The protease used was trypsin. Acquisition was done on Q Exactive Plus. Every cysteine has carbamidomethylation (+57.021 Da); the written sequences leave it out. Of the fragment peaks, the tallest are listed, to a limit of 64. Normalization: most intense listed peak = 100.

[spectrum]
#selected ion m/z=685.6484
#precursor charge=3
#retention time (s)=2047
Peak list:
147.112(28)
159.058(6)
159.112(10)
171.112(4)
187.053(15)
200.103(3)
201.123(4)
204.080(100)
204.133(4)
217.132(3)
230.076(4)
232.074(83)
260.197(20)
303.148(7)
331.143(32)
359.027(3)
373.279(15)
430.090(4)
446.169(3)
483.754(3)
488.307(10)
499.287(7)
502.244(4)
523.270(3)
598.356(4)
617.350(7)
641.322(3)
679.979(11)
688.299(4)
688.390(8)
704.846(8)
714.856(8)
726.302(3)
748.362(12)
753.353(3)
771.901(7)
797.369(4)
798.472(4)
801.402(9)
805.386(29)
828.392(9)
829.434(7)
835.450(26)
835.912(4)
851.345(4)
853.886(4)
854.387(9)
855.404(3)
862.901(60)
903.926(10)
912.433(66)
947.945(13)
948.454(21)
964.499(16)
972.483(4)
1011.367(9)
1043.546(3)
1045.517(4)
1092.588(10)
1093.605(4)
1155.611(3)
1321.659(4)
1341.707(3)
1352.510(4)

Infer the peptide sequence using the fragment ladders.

Taking the precursor at m/z 685.6484 with its charge of 3+, we get a neutral mass of 2053.923 Da.

For the y series, read from the C-terminus and start from water plus a proton (19.018):
y1 147.112: +128.094 = K
y2 260.197: +113.085 = L/I
y3 373.279: +113.082 = L/I
y4 488.307: +115.028 = D
y5 617.350: +129.043 = E
y6 688.390: +71.040 = A
y7 835.450: +147.060 = F
y8 964.499: +129.049 = E
y9 1092.588: +128.089 = K
y11 1321.659: +229.071 = a mass that would fit D + N
Step from the last y ion to MH+: 733.27 = residues not identified by this step

b ions in order from the N-terminus, measured from a proton (1.007):
b2 232.074: +231.067 = a mass that would fit A + C(+57.02)
b3 331.143: +99.069 = V
b4 446.169: +115.026 = D

Between the cleavages of b 446.169 and y 1321.659, by the precursor mass: 288.11 = a mass that would fit C(+57.02) + K

That gives <gap 231.067>VD<gap 288.11><gap 229.071>KEFAEDLLK; these steps do not settle the rest. L is written for L/I.

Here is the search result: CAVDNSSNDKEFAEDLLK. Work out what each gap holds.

Gap 231.067 -> C[Carbamidomethyl]A (231.068)
Gap 288.11 -> NSS (288.107)
Gap 229.071 -> ND (229.070)
Its calculated mass is 2053.926 Da, and the precursor gives 2053.923.

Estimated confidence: 99%
Fragment annotation:
147.11 → y1
171.11 → int AV
204.08 → a2
230.08 → int DN
232.07 → b2
260.20 → y2
303.15 → a3
331.14 → b3
373.28 → y3
446.17 → b4
488.31 → y4
617.35 → y5
679.98 → p-NH3+++
688.39 → y6
704.85 → y12++
748.36 → y13++
805.39 → y14++
835.45 → y7
853.89 → y15-H2O++
854.39 → y15-NH3++
862.90 → y15++
903.93 → y16-NH3++
912.43 → y16++
947.95 → y17++
948.45 → y17++ isotope
964.50 → y8
1092.59 → y9
1321.66 → y11